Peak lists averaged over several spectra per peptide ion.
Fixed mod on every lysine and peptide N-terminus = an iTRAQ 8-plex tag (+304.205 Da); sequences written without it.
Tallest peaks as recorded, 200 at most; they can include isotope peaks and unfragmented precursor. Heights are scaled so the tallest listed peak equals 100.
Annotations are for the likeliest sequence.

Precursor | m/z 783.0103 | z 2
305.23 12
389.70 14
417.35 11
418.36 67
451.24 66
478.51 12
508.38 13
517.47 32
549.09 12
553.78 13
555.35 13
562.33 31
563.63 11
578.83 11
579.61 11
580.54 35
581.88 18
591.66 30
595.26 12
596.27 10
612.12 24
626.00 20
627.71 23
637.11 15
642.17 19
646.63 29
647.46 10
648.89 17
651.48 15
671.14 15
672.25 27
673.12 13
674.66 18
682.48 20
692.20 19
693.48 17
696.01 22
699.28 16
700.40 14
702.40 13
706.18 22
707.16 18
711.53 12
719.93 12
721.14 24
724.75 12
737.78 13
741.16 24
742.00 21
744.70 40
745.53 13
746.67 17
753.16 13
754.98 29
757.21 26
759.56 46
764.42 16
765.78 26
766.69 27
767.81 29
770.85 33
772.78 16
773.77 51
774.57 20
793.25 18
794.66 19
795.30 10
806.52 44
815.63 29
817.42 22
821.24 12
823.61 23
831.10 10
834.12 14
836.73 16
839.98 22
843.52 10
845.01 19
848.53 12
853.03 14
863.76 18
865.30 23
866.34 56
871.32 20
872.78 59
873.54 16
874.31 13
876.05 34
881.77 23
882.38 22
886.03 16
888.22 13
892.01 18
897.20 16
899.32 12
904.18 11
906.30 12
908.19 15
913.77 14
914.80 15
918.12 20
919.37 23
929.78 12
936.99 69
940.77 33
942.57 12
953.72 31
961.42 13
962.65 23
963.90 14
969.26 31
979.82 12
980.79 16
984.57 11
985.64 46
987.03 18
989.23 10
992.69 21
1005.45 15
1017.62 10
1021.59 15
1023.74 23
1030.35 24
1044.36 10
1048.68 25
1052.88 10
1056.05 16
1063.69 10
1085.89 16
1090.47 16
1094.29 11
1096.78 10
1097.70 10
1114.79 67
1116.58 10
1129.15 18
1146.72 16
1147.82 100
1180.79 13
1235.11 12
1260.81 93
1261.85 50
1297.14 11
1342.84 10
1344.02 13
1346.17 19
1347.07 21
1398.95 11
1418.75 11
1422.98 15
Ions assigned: 451.24: y1 | 580.54: y2 | 693.48: y3 | 806.52: y4 | 1048.68: y6 | 1147.82: y7 | 418.36: b1 | 517.47: b2 | 646.63: b3 | 759.56: b4 | 872.78: b5 | 985.64: b6 | 1114.79: b7 | 1096.78: b7-H2O | 773.77: prec-H2O++ | 647.46: b3 iso1
Peptide matches: {"IVEILLEK": 0.99}
Modified residues: only the fixed ones; Molecular formula: C59[13C]14H129N15[15N]2O19; Calculated mass: 1564.0061 Da; Share of listed intensity explained: 22%; Source protein: ATP-dependent zinc metalloprotease FTSH 8, chloroplastic (FTSH8, Q8W585); Location: 640-647

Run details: The sample was sourced from Arabidopsis thaliana. Peptide fragmentation: CID. Expect fragment mass errors of up to 0.5 m/z.